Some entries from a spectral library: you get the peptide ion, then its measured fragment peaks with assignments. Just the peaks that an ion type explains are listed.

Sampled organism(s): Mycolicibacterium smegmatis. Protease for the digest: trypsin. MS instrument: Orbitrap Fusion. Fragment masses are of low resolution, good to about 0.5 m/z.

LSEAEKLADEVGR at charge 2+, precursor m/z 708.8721
173.1 18 a_2
175.1 39 y_1
183.1 21 b_2-H2O
201.1 44 b_2
232.1 19 y_2
312.1 30 b_3-H2O
330.2 24 b_3
331.2 27 y_3
401.2 26 b_4
460.3 64 y_4
461.4 17 y_4 iso1
575.2 47 y_5
646.4 100 y_6
647.4 15 y_6 iso1
652.6 74 y_12(2+)
699.9 35 prec-H2O(2+)
743.4 15 a_7
759.4 99 y_7
760.3 26 y_7 iso1
771.3 16 b_7
842.6 41 b_8
843.5 22 b_8 iso1
887.6 35 y_8
888.6 24 y_8 iso1
957.6 16 b_9
1016.6 36 y_9
1087.6 23 y_10
1216.6 16 y_11
Estimated probability: 0.99

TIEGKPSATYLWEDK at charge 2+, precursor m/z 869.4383
129.2 100 y_1-H2O
136.0 11 imm. Y
147.2 20 y_1
159.1 15 imm. W
187.2 99 a_2
215.1 33 b_2
262.1 27 y_2
344.1 20 b_3
511.3 15 b_5-H2O
577.2 13 y_4
605.3 17 y_10(2+)
690.3 25 y_5
853.4 14 y_6
954.3 12 y_7
1209.6 82 y_10
1210.6 22 y_10 iso1
Estimated probability: 0.99